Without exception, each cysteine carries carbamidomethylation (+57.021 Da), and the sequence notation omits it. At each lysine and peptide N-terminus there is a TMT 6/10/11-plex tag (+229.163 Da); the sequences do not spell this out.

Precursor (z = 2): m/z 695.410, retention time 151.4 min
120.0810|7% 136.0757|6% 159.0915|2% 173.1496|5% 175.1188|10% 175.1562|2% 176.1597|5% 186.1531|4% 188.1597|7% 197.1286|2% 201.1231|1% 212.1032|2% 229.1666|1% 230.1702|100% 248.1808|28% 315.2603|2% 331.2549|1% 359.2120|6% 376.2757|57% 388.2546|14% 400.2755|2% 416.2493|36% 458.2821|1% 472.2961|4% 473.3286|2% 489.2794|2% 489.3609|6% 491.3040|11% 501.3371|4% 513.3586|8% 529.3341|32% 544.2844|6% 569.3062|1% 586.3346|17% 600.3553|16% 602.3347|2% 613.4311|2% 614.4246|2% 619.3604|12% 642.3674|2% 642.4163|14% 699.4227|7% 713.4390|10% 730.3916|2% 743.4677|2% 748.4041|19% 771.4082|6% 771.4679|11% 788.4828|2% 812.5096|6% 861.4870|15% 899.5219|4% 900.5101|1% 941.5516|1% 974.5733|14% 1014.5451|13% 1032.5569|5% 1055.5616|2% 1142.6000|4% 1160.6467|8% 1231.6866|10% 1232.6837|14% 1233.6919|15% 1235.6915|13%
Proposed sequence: WLIEQDK [confident, 99%]
Elemental formula: C59[13C]8H106N12[15N]2O17
Matched intensity: 58%
Bonds covered: 6 of 6
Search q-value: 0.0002
Neutral mass: 1388.805 Da
Stretches of unproven order: none
Identified fragments: 159.0915: W immonium, 230.1702: whole tag, 376.2757: y1, 388.2546: a1, 416.2493: b1, 491.3040: y2, 501.3371: a2, 529.3341: b2, 602.3347: y3-NH3, 614.4246: a3, 619.3604: y3, 642.4163: b3, 730.3916: y4-H2O, 743.4677: a4, 748.4041: y4, 771.4679: b4, 861.4870: y5, 899.5219: b5, 974.5733: y6, 1014.5451: b6

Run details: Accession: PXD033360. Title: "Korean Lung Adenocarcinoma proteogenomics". The origin of the sample is Homo sapiens. Sample conditions: material: lung tissue; clinical group: never-smoker lung adenocarcinoma without EGFR or ALK alteration; extract: tryptic peptides, high-pH reversed-phase fraction, global proteome; fraction: 10. The enzyme used for digestion was trypsin. Which instrument and fragmentation? Q Exactive and HCD.